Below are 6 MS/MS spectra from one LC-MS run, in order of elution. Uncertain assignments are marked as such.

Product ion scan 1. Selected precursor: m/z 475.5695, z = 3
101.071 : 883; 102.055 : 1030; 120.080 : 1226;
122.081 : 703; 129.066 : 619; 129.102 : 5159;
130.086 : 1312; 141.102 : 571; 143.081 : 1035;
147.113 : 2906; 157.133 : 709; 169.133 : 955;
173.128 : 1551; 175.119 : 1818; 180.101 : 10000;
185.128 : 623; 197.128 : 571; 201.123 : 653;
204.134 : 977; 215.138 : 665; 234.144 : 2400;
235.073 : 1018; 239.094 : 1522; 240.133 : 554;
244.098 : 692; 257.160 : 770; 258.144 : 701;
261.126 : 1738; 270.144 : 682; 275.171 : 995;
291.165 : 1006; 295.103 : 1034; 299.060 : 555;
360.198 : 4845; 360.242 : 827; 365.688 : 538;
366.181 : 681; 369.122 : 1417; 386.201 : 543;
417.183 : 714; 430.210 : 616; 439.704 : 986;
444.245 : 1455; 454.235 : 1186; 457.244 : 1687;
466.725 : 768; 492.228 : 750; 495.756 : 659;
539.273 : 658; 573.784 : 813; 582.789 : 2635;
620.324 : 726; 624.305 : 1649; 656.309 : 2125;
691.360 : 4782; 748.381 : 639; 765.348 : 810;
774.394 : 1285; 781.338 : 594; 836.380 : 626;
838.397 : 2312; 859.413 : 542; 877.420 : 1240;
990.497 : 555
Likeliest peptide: IM(+15.99)SSIEQKEESK - 0.99
Labelled peaks:
101.071 : 883 [imm(Q)]; 102.055 : 1030 [imm(E)]; 120.080 : 1226 [unknown];
122.081 : 703 [unknown]; 129.066 : 619 [unknown]; 129.102 : 5159 [y1-18];
130.086 : 1312 [y1-17]; 141.102 : 571 [unknown]; 143.081 : 1035 [unknown];
147.113 : 2906 [y1]; 157.133 : 709 [unknown]; 169.133 : 955 [unknown];
173.128 : 1551 [unknown]; 175.119 : 1818 [unknown]; 180.101 : 10000 [unknown];
185.128 : 623 [unknown]; 197.128 : 571 [b2-64]; 201.123 : 653 [unknown];
204.134 : 977 [unknown]; 215.138 : 665 [unknown]; 234.144 : 2400 [y2];
235.073 : 1018 [unknown]; 239.094 : 1522 [unknown]; 240.133 : 554 [unknown];
244.098 : 692 [unknown]; 257.160 : 770 [unknown]; 258.144 : 701 [unknown];
261.126 : 1738 [b2]; 270.144 : 682 [unknown]; 275.171 : 995 [unknown];
291.165 : 1006 [unknown]; 295.103 : 1034 [unknown]; 299.060 : 555 [unknown];
360.198 : 4845 [unknown]; 360.242 : 827 [unknown]; 365.688 : 538 [y6-18(2+)];
366.181 : 681 [y6-17(2+)]; 369.122 : 1417 [unknown]; 386.201 : 543 [int. EQK];
417.183 : 714 [b4-18]; 430.210 : 616 [y7-18(2+)]; 439.704 : 986 [unknown];
444.245 : 1455 [unknown]; 454.235 : 1186 [precursor-64(3+)]; 457.244 : 1687 [unknown];
466.725 : 768 [unknown]; 492.228 : 750 [y4]; 495.756 : 659 [y8(2+)];
539.273 : 658 [y9(2+)]; 573.784 : 813 [y10-18(2+)]; 582.789 : 2635 [y10(2+)];
620.324 : 726 [y5]; 624.305 : 1649 [y11-64(2+)]; 656.309 : 2125 [y11(2+)];
691.360 : 4782 [unknown]; 748.381 : 639 [y6]; 765.348 : 810 [unknown];
774.394 : 1285 [unknown]; 781.338 : 594 [unknown]; 836.380 : 626 [unknown];
838.397 : 2312 [unknown]; 859.413 : 542 [y7-18]; 877.420 : 1240 [y7];
990.497 : 555 [y8]

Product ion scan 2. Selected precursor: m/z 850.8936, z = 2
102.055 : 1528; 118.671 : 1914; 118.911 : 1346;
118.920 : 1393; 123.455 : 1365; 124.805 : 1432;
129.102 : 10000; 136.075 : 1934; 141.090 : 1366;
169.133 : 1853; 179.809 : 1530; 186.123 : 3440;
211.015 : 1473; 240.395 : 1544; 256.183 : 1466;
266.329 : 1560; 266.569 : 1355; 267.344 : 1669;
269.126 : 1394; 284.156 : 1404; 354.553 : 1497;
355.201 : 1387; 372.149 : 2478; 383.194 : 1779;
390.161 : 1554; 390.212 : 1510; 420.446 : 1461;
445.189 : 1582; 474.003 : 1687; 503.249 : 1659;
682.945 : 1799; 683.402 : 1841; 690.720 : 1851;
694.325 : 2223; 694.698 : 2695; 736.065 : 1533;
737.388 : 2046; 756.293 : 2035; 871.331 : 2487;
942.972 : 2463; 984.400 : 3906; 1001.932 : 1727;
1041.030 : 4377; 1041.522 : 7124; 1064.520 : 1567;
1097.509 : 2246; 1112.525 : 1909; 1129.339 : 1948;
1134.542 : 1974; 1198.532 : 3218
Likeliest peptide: SSNTLTIIDSGC(+57.02)GM(+15.99)TK - 0.90
Labelled peaks:
102.055 : 1528 [unknown]; 118.671 : 1914 [unknown]; 118.911 : 1346 [unknown];
118.920 : 1393 [unknown]; 123.455 : 1365 [unknown]; 124.805 : 1432 [unknown];
129.102 : 10000 [y1-18]; 136.075 : 1934 [unknown]; 141.090 : 1366 [unknown];
169.133 : 1853 [unknown]; 179.809 : 1530 [unknown]; 186.123 : 3440 [unknown];
211.015 : 1473 [unknown]; 240.395 : 1544 [unknown]; 256.183 : 1466 [unknown];
266.329 : 1560 [unknown]; 266.569 : 1355 [unknown]; 267.344 : 1669 [unknown];
269.126 : 1394 [unknown]; 284.156 : 1404 [unknown]; 354.553 : 1497 [unknown];
355.201 : 1387 [unknown]; 372.149 : 2478 [b4-18]; 383.194 : 1779 [unknown];
390.161 : 1554 [b4]; 390.212 : 1510 [unknown]; 420.446 : 1461 [unknown];
445.189 : 1582 [unknown]; 474.003 : 1687 [unknown]; 503.249 : 1659 [b5];
682.945 : 1799 [unknown]; 683.402 : 1841 [unknown]; 690.720 : 1851 [unknown];
694.325 : 2223 [unknown]; 694.698 : 2695 [unknown]; 736.065 : 1533 [unknown];
737.388 : 2046 [unknown]; 756.293 : 2035 [y7]; 871.331 : 2487 [y8];
942.972 : 2463 [unknown]; 984.400 : 3906 [y9]; 1001.932 : 1727 [unknown];
1041.030 : 4377 [unknown]; 1041.522 : 7124 [unknown]; 1064.520 : 1567 [unknown];
1097.509 : 2246 [y10]; 1112.525 : 1909 [unknown]; 1129.339 : 1948 [unknown];
1134.542 : 1974 [y11-64]; 1198.532 : 3218 [y11]

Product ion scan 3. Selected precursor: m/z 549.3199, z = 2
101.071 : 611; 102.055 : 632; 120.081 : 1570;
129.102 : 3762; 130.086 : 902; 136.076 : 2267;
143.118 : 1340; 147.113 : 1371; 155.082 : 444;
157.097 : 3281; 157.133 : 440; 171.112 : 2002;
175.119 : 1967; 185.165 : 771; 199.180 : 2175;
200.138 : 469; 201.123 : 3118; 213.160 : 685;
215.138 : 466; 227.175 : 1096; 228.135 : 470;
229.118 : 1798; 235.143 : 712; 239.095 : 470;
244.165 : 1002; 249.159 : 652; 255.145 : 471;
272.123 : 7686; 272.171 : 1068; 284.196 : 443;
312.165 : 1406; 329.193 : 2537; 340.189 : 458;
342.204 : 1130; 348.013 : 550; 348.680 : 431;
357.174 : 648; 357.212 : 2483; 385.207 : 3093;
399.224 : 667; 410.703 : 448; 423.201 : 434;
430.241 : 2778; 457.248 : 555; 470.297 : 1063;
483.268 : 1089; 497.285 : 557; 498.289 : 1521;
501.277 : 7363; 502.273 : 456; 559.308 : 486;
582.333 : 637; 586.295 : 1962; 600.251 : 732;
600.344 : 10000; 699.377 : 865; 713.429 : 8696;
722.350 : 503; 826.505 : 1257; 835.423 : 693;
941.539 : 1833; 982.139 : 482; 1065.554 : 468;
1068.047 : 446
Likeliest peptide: GVDIIVATPGR - 0.50; GVDILVATPGR - 0.50
Mass alone cannot separate the I and L versions.
Labelled peaks (best match):
101.071 : 611 [unknown]; 102.055 : 632 [unknown]; 120.081 : 1570 [unknown];
129.102 : 3762 [a2]; 130.086 : 902 [unknown]; 136.076 : 2267 [unknown];
143.118 : 1340 [int. VA-28]; 147.113 : 1371 [unknown]; 155.082 : 444 [int. PG];
157.097 : 3281 [b2]; 157.133 : 440 [unknown]; 171.112 : 2002 [int. VA];
175.119 : 1967 [y1]; 185.165 : 771 [int. IV-28]; 199.180 : 2175 [int. II-28];
200.138 : 469 [unknown]; 201.123 : 3118 [int. DI-28]; 213.160 : 685 [int. IV];
215.138 : 466 [unknown]; 227.175 : 1096 [int. II]; 228.135 : 470 [unknown];
229.118 : 1798 [int. DI]; 235.143 : 712 [unknown]; 239.095 : 470 [unknown];
244.165 : 1002 [unknown]; 249.159 : 652 [unknown]; 255.145 : 471 [unknown];
272.123 : 7686 [b3]; 272.171 : 1068 [unknown]; 284.196 : 443 [int. IVA];
312.165 : 1406 [y3-17]; 329.193 : 2537 [y3]; 340.189 : 458 [unknown];
342.204 : 1130 [int. DII]; 348.013 : 550 [unknown]; 348.680 : 431 [unknown];
357.174 : 648 [unknown]; 357.212 : 2483 [a4]; 385.207 : 3093 [b4];
399.224 : 667 [unknown]; 410.703 : 448 [unknown]; 423.201 : 434 [unknown];
430.241 : 2778 [y4]; 457.248 : 555 [unknown]; 470.297 : 1063 [a5];
483.268 : 1089 [y5-18]; 497.285 : 557 [unknown]; 498.289 : 1521 [b5];
501.277 : 7363 [y5]; 502.273 : 456 [unknown]; 559.308 : 486 [unknown];
582.333 : 637 [y6-18]; 586.295 : 1962 [unknown]; 600.251 : 732 [unknown];
600.344 : 10000 [y6]; 699.377 : 865 [unknown]; 713.429 : 8696 [y7];
722.350 : 503 [unknown]; 826.505 : 1257 [y8]; 835.423 : 693 [unknown];
941.539 : 1833 [y9]; 982.139 : 482 [unknown]; 1065.554 : 468 [unknown];
1068.047 : 446 [unknown]

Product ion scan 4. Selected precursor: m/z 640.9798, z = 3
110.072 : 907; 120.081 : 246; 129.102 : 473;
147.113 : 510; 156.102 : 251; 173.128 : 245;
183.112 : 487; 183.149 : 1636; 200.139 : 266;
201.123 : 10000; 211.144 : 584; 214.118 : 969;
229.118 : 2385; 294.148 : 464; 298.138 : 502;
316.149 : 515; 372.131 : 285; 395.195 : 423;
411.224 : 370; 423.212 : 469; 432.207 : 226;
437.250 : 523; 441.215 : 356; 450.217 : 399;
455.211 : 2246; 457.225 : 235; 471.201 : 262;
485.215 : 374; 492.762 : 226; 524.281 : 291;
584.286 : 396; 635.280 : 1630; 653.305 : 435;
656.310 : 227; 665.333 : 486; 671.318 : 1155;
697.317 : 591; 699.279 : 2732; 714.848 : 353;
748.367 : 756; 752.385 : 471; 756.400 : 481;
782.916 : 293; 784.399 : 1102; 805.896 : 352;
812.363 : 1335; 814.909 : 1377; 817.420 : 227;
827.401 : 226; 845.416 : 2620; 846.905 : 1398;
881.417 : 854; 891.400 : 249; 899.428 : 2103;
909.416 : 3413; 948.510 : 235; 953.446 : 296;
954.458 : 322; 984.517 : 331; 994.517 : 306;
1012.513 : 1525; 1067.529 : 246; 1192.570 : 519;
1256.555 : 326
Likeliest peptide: DLSLVHSM(+15.99)IPLGSC(+57.02)TM(+15.99)K - 0.99
Labelled peaks:
110.072 : 907 [imm(H)]; 120.081 : 246 [unknown]; 129.102 : 473 [y1-18];
147.113 : 510 [y1]; 156.102 : 251 [unknown]; 173.128 : 245 [unknown];
183.112 : 487 [unknown]; 183.149 : 1636 [int. IP-28]; 200.139 : 266 [unknown];
201.123 : 10000 [a2]; 211.144 : 584 [int. IP]; 214.118 : 969 [unknown];
229.118 : 2385 [b2]; 294.148 : 464 [y2]; 298.138 : 502 [b3-18];
316.149 : 515 [b3]; 372.131 : 285 [int. HSM(+15.99)]; 395.195 : 423 [y3];
411.224 : 370 [b4-18]; 423.212 : 469 [y8-64(2+)]; 432.207 : 226 [unknown];
437.250 : 523 [int. SLVH]; 441.215 : 356 [b8-18(2+)]; 450.217 : 399 [b8(2+)];
455.211 : 2246 [y8(2+)]; 457.225 : 235 [unknown]; 471.201 : 262 [int. VHSM(+15.99)];
485.215 : 374 [int. HSM(+15.99)I]; 492.762 : 226 [unknown]; 524.281 : 291 [unknown];
584.286 : 396 [unknown]; 635.280 : 1630 [y6-64]; 653.305 : 435 [unknown];
656.310 : 227 [unknown]; 665.333 : 486 [unknown]; 671.318 : 1155 [unknown];
697.317 : 591 [y12(2+)]; 699.279 : 2732 [y6]; 714.848 : 353 [unknown];
748.367 : 756 [y7-64]; 752.385 : 471 [b7]; 756.400 : 481 [unknown];
782.916 : 293 [unknown]; 784.399 : 1102 [unknown]; 805.896 : 352 [unknown];
812.363 : 1335 [y7]; 814.909 : 1377 [y15-64(2+)]; 817.420 : 227 [unknown];
827.401 : 226 [unknown]; 845.416 : 2620 [y8-64]; 846.905 : 1398 [y15(2+)];
881.417 : 854 [b8-18]; 891.400 : 249 [y8-18]; 899.428 : 2103 [b8];
909.416 : 3413 [y8]; 948.510 : 235 [b9-64]; 953.446 : 296 [unknown];
954.458 : 322 [unknown]; 984.517 : 331 [a9]; 994.517 : 306 [unknown];
1012.513 : 1525 [b9]; 1067.529 : 246 [unknown]; 1192.570 : 519 [y11-64];
1256.555 : 326 [unknown]

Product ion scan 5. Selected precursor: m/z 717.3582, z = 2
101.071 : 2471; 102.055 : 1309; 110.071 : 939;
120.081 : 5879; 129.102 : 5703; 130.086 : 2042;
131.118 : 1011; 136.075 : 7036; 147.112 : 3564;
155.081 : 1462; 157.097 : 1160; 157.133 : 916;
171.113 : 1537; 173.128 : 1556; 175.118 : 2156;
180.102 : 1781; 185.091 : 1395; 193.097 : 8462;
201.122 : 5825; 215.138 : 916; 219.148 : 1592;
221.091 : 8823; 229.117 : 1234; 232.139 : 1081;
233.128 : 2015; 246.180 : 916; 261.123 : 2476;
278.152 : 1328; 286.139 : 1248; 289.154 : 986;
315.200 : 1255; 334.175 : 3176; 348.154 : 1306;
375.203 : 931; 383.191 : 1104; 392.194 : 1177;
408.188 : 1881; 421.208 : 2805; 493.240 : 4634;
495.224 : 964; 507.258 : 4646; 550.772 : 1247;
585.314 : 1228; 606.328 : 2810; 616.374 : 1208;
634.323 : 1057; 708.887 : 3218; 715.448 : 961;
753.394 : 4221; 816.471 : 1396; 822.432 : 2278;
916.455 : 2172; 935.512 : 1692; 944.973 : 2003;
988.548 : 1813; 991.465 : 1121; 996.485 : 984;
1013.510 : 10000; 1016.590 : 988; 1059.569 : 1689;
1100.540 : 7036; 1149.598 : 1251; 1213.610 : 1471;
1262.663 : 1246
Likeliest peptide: GYISPYFITNMK - 0.99
Labelled peaks:
101.071 : 2471 [unknown]; 102.055 : 1309 [unknown]; 110.071 : 939 [unknown];
120.081 : 5879 [imm(F)]; 129.102 : 5703 [y1-18]; 130.086 : 2042 [y1-17];
131.118 : 1011 [unknown]; 136.075 : 7036 [imm(Y)]; 147.112 : 3564 [y1];
155.081 : 1462 [unknown]; 157.097 : 1160 [int. SP-28]; 157.133 : 916 [unknown];
171.113 : 1537 [unknown]; 173.128 : 1556 [int. IS-28]; 175.118 : 2156 [unknown];
180.102 : 1781 [unknown]; 185.091 : 1395 [int. SP]; 193.097 : 8462 [a2];
201.122 : 5825 [int. IS]; 215.138 : 916 [int. IT]; 219.148 : 1592 [unknown];
221.091 : 8823 [b2]; 229.117 : 1234 [unknown]; 232.139 : 1081 [unknown];
233.128 : 2015 [unknown]; 246.180 : 916 [unknown]; 261.123 : 2476 [y2-17];
278.152 : 1328 [y2]; 286.139 : 1248 [unknown]; 289.154 : 986 [unknown];
315.200 : 1255 [unknown]; 334.175 : 3176 [b3]; 348.154 : 1306 [int. SPY];
375.203 : 931 [unknown]; 383.191 : 1104 [unknown]; 392.194 : 1177 [y3];
408.188 : 1881 [int. PYF]; 421.208 : 2805 [b4]; 493.240 : 4634 [y4];
495.224 : 964 [int. SPYF]; 507.258 : 4646 [y8(2+)]; 550.772 : 1247 [y9(2+)];
585.314 : 1228 [unknown]; 606.328 : 2810 [y5]; 616.374 : 1208 [unknown];
634.323 : 1057 [unknown]; 708.887 : 3218 [unknown]; 715.448 : 961 [unknown];
753.394 : 4221 [y6]; 816.471 : 1396 [unknown]; 822.432 : 2278 [unknown];
916.455 : 2172 [y7]; 935.512 : 1692 [unknown]; 944.973 : 2003 [unknown];
988.548 : 1813 [unknown]; 991.465 : 1121 [unknown]; 996.485 : 984 [y8-17];
1013.510 : 10000 [y8]; 1016.590 : 988 [unknown]; 1059.569 : 1689 [unknown];
1100.540 : 7036 [y9]; 1149.598 : 1251 [unknown]; 1213.610 : 1471 [unknown];
1262.663 : 1246 [unknown]

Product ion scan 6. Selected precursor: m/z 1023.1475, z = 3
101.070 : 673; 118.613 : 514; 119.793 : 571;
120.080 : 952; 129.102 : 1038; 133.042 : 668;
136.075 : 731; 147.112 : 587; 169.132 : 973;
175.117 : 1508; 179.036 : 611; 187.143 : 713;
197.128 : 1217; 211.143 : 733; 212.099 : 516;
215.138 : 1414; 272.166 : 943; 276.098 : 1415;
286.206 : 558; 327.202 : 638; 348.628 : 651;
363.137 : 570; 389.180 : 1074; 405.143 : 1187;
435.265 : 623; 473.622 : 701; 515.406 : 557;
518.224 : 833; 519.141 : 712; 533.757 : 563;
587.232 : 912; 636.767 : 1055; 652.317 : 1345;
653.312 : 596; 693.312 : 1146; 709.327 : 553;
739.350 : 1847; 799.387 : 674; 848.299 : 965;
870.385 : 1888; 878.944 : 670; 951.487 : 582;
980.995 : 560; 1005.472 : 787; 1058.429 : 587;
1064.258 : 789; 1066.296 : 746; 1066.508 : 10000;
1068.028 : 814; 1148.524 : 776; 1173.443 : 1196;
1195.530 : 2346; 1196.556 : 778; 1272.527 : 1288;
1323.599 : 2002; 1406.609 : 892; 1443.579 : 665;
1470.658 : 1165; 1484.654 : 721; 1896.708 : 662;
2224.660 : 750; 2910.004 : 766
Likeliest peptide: TLC(+57.02)EDNDPLDVLVIM(+15.99)QEPVMSGC(+57.02)FLR - 0.90
Labelled peaks:
101.070 : 673 [imm(Q)]; 118.613 : 514 [unknown]; 119.793 : 571 [unknown];
120.080 : 952 [imm(F)]; 129.102 : 1038 [unknown]; 133.042 : 668 [imm(C(cam))];
136.075 : 731 [unknown]; 147.112 : 587 [unknown]; 169.132 : 973 [unknown];
175.117 : 1508 [y1]; 179.036 : 611 [unknown]; 187.143 : 713 [a2];
197.128 : 1217 [b2-18]; 211.143 : 733 [int. PL]; 212.099 : 516 [unknown];
215.138 : 1414 [b2]; 272.166 : 943 [unknown]; 276.098 : 1415 [int. M(+15.99)Q];
286.206 : 558 [unknown]; 327.202 : 638 [unknown]; 348.628 : 651 [unknown];
363.137 : 570 [unknown]; 389.180 : 1074 [int. IM(+15.99)Q]; 405.143 : 1187 [int. M(+15.99)QE];
435.265 : 623 [y3]; 473.622 : 701 [unknown]; 515.406 : 557 [unknown];
518.224 : 833 [int. IM(+15.99)QE]; 519.141 : 712 [int. C(+57.02)EDN]; 533.757 : 563 [y9(2+)];
587.232 : 912 [unknown]; 636.767 : 1055 [unknown]; 652.317 : 1345 [y5];
653.312 : 596 [y11-18(2+)]; 693.312 : 1146 [unknown]; 709.327 : 553 [unknown];
739.350 : 1847 [y6]; 799.387 : 674 [unknown]; 848.299 : 965 [b7];
870.385 : 1888 [y7]; 878.944 : 670 [unknown]; 951.487 : 582 [unknown];
980.995 : 560 [unknown]; 1005.472 : 787 [y17(2+)]; 1058.429 : 587 [b9];
1064.258 : 789 [unknown]; 1066.296 : 746 [unknown]; 1066.508 : 10000 [y9];
1068.028 : 814 [unknown]; 1148.524 : 776 [unknown]; 1173.443 : 1196 [b10];
1195.530 : 2346 [y10]; 1196.556 : 778 [unknown]; 1272.527 : 1288 [b11];
1323.599 : 2002 [y11]; 1406.609 : 892 [unknown]; 1443.579 : 665 [unknown];
1470.658 : 1165 [y12]; 1484.654 : 721 [b13]; 1896.708 : 662 [unknown];
2224.660 : 750 [unknown]; 2910.004 : 766 [unknown]

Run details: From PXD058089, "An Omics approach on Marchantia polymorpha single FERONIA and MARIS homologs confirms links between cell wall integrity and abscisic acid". Organism of origin: Marchantia polymorpha. The sample: run type: fraction series; material: thallus with rhizoids; pooled conditions: Tak-1, Tak-2, Mpfer-1, Mpmri-1; extract: strong cation exchange fractionation; fraction: SCX fraction 6. The digest was prepared with trypsin. MS instrument: Q Exactive Plus | fragmentation: HCD.